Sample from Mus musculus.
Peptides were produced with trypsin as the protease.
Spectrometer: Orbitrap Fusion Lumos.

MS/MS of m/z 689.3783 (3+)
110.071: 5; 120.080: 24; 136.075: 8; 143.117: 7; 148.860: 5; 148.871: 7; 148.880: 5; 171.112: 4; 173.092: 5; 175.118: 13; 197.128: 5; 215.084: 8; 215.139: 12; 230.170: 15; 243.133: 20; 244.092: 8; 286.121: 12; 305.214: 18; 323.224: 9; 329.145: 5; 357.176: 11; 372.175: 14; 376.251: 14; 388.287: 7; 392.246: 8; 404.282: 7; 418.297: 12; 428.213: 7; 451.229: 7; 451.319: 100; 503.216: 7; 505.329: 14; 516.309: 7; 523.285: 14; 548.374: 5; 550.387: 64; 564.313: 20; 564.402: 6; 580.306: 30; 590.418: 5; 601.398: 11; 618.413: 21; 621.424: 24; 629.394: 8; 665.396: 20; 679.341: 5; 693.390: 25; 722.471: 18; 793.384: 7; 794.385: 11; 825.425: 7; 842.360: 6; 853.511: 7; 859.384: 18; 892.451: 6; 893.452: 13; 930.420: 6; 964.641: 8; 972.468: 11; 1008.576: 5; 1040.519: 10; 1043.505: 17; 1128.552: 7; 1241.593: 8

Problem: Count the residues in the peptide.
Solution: Number of residues: 16.

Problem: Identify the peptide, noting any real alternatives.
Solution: LEEMINELAVAMTAVK[+304.2071]
Chance of being right: 0.99
Runners-up: none

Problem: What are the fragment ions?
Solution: [(215.139, "a2"), (243.133, "b2"), (305.214, "intact tag"), (357.176, "internal INE"), (372.175, "b3"), (428.213, "internal NELA"), (451.319, "y1"), (503.216, "b4"), (550.387, "y2"), (621.424, "y3"), (722.471, "y4"), (842.360, "b7-NH3"), (853.511, "y5"), (859.384, "b7"), (972.468, "b8"), (1043.505, "b9")]

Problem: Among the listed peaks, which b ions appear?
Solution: b2, b3, b4, b7, b8 and b9.

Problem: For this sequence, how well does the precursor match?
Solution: Error in ppm: +0.3 (calculated m/z 689.3781).